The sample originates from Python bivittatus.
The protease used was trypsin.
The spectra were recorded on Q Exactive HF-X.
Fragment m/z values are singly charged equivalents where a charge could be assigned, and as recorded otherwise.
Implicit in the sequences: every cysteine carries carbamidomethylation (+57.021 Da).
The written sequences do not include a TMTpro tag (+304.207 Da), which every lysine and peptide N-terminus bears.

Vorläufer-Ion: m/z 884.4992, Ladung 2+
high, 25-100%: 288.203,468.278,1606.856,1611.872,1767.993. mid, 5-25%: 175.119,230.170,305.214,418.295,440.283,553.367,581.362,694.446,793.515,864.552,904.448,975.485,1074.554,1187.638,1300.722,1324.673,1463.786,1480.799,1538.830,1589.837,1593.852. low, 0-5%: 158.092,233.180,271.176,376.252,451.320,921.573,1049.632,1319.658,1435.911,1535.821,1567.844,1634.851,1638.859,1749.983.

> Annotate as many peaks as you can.
175.119  y1
288.203  y2
904.448  y8
975.485  y9
1074.554  y10
1187.638  y11
1300.722  y12
468.278  b1
581.362  b2
694.446  b3
793.515  b4
864.552  b5
921.573  b6
1049.632  b7
1480.799  b11
158.092  y1-NH3
271.176  y2-NH3
440.283  a1
553.367  a2
1767.993  precursor
305.214  whole tag

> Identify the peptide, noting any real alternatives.
YILVAGQQTSDLR
Confidence: 0.99
Alternatives: -

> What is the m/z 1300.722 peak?
The peak at m/z 1300.722 is y12: the last 12 residues (ILVAGQQTSDLR), charge 1+.